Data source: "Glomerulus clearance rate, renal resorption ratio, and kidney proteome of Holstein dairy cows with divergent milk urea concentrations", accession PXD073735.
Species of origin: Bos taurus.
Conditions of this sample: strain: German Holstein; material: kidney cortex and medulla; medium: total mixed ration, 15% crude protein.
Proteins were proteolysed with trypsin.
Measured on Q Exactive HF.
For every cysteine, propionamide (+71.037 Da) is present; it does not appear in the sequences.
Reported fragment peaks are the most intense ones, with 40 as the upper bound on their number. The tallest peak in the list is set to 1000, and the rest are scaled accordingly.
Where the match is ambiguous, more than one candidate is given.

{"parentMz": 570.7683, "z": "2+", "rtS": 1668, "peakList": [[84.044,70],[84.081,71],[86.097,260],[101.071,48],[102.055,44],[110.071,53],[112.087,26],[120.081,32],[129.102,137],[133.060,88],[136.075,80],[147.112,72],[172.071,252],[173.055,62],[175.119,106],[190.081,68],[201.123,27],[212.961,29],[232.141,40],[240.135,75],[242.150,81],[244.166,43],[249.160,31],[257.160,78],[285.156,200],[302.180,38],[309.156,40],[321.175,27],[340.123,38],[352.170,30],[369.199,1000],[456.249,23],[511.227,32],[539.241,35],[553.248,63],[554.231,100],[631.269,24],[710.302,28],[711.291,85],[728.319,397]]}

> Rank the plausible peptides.
GNIQPPNTEGN
Match confidence: 99%

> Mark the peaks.
y1 (133.06), y2 (190.08), y6 (631.27), y7 (728.32), b2 (172.07), b3 (285.16), y2-NH3 (173.06), y7-H2O (710.30), y7-NH3 (711.29), a3 (257.16), internal-PPN (309.16), internal-PPNTE (539.24), immonium E-H2O (84.04), immonium L/I (86.10), immonium Q (101.07), immonium E (102.06)

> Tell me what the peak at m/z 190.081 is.
m/z 190.081 is assigned as y2, that is, the last 2 residues (GN), charge 1+.

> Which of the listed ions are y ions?
y1, y2, y6 and y7.